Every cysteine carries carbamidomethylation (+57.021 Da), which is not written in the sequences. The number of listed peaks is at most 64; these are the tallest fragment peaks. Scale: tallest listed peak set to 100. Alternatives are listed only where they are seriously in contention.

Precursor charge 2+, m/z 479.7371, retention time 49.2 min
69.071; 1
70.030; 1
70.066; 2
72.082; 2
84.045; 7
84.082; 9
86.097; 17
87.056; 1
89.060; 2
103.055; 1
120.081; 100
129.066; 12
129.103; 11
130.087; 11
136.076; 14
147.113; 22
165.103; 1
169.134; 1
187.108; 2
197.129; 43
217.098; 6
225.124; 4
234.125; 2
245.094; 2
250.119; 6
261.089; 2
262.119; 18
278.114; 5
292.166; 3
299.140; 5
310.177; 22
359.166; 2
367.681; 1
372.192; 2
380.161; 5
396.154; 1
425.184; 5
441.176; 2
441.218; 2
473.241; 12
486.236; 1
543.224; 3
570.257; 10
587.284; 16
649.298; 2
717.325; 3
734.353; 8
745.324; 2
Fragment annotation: 84.045 a1; 84.082 immonium K-NH3; 86.097 immonium L/I; 87.056 immonium N; 120.081 immonium F; 129.103 y1-H2O; 130.087 y1-NH3; 136.076 immonium Y; 147.113 y1; 197.129 a2; 225.124 b2; 234.125 internal-FN-CO; 250.119 internal-NY-CO; 262.119 internal-FN; 278.114 internal-NY; 292.166 y2-H2O; 310.177 y2; 359.166 y5-NH3++; 367.681 y5++; 372.192 b3; 425.184 internal-FNY; 441.176 internal-NYY; 473.241 y3; 486.236 b4; 570.257 y4-NH3; 587.284 y4; 649.298 b5; 717.325 y5-NH3; 734.353 y5
Assignment: [-17.0265]-QIFNYYK
Confidence in the match: almost certain
Close rivals: nothing close
Mods: cyclisation to pyroglutamate on the N-terminus | Elemental formula: C48H63N9O12 | Monoisotopic mass: 957.4596 Da | Explained intensity: 87% | Bonds covered: 5 of 6 | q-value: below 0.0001 | Stretches of unproven order: Q1-I2

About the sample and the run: The specimen is from Fusarium graminearum. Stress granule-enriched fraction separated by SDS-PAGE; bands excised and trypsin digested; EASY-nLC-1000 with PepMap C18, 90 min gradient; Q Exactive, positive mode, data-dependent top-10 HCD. Digestion: trypsin. The mass spectrometer was Q Exactive.